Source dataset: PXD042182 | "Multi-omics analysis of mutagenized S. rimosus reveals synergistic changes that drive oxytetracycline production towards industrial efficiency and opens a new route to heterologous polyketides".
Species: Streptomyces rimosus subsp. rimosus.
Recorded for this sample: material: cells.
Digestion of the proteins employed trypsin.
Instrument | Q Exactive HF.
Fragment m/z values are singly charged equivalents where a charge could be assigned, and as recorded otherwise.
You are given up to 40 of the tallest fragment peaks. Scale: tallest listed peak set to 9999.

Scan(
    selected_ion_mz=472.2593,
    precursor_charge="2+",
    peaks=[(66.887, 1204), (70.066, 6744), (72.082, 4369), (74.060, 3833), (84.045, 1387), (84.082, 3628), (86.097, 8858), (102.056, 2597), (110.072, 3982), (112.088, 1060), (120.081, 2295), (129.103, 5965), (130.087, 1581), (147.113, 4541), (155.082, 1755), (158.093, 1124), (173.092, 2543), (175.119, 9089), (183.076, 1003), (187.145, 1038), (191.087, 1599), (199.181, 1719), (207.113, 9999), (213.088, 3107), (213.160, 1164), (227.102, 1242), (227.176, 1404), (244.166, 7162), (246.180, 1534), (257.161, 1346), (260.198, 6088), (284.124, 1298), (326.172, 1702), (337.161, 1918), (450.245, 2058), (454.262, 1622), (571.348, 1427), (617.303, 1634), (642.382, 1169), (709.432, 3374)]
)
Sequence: EATADVLPK, 0.99
Modifications: none; Calculated monoisotopic mass: 942.5022 Da; Error: +1.9 ppm; Explained intensity: 48%; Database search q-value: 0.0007; Measured neutral mass: 942.504 Da; Order not fixed by the main ion series: E1-T3, D5-L7
Annotation:
mz,ion
70.066,imm(P)
72.082,imm(V)
74.060,imm(T)
84.045,imm(E-H2O)
84.082,imm(K-NH3)
86.097,imm(L/I)
102.056,a(1)
129.103,y(1)-H2O
130.087,y(1)-NH3
147.113,y(1)
173.092,a(2)
183.076,b(2)-H2O
244.166,y(2)
284.124,b(3)-H2O
571.348,y(5)
642.382,y(6)